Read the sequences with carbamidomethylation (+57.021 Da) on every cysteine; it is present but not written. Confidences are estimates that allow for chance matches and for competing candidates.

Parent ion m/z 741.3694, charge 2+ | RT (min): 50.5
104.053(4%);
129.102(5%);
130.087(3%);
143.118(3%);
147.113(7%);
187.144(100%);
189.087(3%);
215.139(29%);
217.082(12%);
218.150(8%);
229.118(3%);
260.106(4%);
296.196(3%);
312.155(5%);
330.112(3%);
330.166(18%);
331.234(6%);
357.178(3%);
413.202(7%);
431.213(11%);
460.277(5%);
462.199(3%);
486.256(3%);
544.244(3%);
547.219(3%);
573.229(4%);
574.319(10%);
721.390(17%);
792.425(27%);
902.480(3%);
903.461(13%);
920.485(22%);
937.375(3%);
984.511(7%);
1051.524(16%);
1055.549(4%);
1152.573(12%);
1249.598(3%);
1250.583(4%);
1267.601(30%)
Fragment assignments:
147.113  y1 +K
218.150  y2 +A
331.234  y3 +L
460.277  y4 +E
574.319  y5 +N
721.390  y6 +F
792.425  y7 +A
920.485  y8 +Q
1051.524  y9 +M
1152.573  y10 +T
1267.601  y11 +D
215.139  b2 +TL
330.166  b3 +D
431.213  b4 +T
129.102  y1-H2O
130.087  y1-NH3
902.480  y8-H2O
903.461  y8-NH3
1249.598  y11-H2O
1250.583  y11-NH3
312.155  b3-H2O
413.202  b4-H2O
544.244  b5-H2O
187.144  a2
189.087  internal DT-CO
217.082  internal DT
229.118  internal LD
260.106  internal MQ
357.178  internal NEL
462.199  internal AFNE
104.053  Imm-M
Sequence: TLDTMQAFNELAK [99%]
Mods: none; Mass error: +0.7 ppm; Share of listed intensity explained: 92%; Bonds covered: 11 of 12; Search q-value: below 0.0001; Source protein: Ubiquinol oxidase subunit 2 (GPY51_11040, A0A6L9JNS8); Residues the ladder does not order: T1-L2

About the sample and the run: The material is from Photorhabdus laumondii. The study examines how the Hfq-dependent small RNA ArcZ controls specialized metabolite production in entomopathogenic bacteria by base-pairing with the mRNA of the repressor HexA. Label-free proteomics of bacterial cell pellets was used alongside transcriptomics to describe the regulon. The enzyme used for digestion was trypsin. Spectra from Q Exactive.